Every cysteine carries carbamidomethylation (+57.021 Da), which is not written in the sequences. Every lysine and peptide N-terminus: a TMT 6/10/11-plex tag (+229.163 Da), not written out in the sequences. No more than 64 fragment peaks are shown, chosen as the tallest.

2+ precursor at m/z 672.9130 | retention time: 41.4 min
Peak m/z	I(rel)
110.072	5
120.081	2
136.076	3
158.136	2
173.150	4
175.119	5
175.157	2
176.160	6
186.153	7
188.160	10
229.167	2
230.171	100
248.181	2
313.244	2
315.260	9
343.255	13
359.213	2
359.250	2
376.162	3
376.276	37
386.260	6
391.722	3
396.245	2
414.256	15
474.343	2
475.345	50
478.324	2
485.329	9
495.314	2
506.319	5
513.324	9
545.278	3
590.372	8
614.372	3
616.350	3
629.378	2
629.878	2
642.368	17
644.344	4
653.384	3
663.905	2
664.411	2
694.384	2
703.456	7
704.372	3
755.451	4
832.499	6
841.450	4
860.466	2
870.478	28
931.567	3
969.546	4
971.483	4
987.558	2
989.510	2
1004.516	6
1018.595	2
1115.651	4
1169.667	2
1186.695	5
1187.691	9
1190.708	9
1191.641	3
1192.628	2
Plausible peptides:
1) PSVELDVK, 99%
Modifications: only the fixed ones; Calculated monoisotopic mass: 1343.8066 Da; Mass error: +3.6 ppm; Intensity explained: 66%; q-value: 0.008; Organism: Mus musculus; Observed mass: 1343.811 Da; Cleavage: one end was not made by the enzyme
What each peak is: 230.171 = cleaved tag, 359.250 = y1-NH3+, 376.276 = y1+, 386.260 = a2+, 396.245 = b2-H2O+, 414.256 = b2+, 475.345 = y2+, 485.329 = a3+, 495.314 = b3-H2O+, 513.324 = b3+, 590.372 = y3+, 614.372 = a4+, 642.368 = b4+, 663.905 = precursor-H2O++, 664.411 = precursor-H2O++ iso1, 703.456 = y4+, 755.451 = b5+, 832.499 = y5+, 870.478 = b6+, 931.567 = y6+, 969.546 = b7+, 1018.595 = y7+

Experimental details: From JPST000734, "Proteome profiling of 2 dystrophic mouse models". The material is from Mus musculus. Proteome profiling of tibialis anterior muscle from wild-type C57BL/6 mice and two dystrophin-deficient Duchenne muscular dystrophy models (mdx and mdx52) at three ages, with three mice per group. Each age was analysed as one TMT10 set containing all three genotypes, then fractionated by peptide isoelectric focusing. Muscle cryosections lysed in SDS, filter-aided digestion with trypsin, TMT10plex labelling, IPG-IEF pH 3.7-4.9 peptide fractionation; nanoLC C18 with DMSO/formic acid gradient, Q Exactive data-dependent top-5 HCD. The sample: strain: C57BL/6 background; material: tibialis anterior muscle; health: mixed: healthy and Duchenne muscular dystrophy models; time: 80 weeks of age; multiplexed genotypes: wild type, mdx, mdx52 (3 mice each); fraction: IEF fraction 45. The protease used was trypsin. MS2 spectra: HCD, acquired on Q Exactive.